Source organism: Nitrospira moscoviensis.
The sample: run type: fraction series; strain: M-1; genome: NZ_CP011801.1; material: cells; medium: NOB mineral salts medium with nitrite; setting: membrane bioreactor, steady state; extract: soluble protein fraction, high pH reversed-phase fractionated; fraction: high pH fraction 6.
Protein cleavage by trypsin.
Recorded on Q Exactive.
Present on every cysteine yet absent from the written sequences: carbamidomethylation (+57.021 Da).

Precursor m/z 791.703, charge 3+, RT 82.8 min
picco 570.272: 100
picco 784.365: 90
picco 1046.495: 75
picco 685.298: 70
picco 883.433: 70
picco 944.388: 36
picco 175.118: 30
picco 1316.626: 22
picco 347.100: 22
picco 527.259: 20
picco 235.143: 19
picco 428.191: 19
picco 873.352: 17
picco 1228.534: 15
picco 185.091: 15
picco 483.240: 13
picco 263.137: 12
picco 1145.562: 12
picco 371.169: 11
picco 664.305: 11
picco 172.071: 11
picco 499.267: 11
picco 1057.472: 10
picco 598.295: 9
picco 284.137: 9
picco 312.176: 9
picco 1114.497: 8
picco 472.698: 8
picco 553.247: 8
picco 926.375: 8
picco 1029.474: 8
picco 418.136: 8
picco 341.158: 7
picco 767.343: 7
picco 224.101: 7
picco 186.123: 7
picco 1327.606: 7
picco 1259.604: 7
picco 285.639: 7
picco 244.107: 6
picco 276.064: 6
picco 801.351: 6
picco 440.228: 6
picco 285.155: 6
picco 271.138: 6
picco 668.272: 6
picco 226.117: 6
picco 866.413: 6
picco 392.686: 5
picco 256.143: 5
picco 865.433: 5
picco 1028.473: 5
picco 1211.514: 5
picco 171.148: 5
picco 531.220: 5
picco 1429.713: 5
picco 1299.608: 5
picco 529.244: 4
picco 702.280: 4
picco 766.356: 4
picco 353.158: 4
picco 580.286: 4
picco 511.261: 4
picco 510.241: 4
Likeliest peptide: SPWGVACDALGNVYVVDSGNHR, likely / PSWGVACDALGNVYVVDSGNHR, unlikely
Measured neutral mass: 2372.087 Da
Assigned peaks (best match):
y_1	175.118
y_2	312.176
y_4	483.240
y_5	570.272
y_5 2+	285.639
y_6	685.298
y_7	784.365
y_7 2+	392.686
y_8	883.433
y_9	1046.495
y_10	1145.562
y_11	1259.604
y_12	1316.626
y_13	1429.713
b_2	185.091
b_3	371.169
b_4	428.191
b_5	527.259
b_6	598.295
b_8	873.352
b_9	944.388
b_10	1057.472
b_11	1114.497
b_12	1228.534
b_13	1327.606
y_5-NH3	553.247
y_6-NH3	668.272
y_7-H2O	766.356
y_7-NH3	767.343
y_8-NH3	866.413
y_9-NH3	1029.474
y_12-NH3	1299.608
b_3-H2O	353.158
b_6-H2O	580.286
b_9-H2O	926.375
b_12-NH3	1211.514
a_5	499.267
GN internal	172.071
VY-CO internal	235.143
WG internal	244.107
PW-CO internal	256.143
VY internal	263.137
GNV internal	271.138
CD internal	276.064
PW internal	284.137
LGN internal	285.155
PWG internal	341.158
ACD internal	347.100
ACDA internal	418.136
PWGV internal	440.228
PWGVA internal	511.261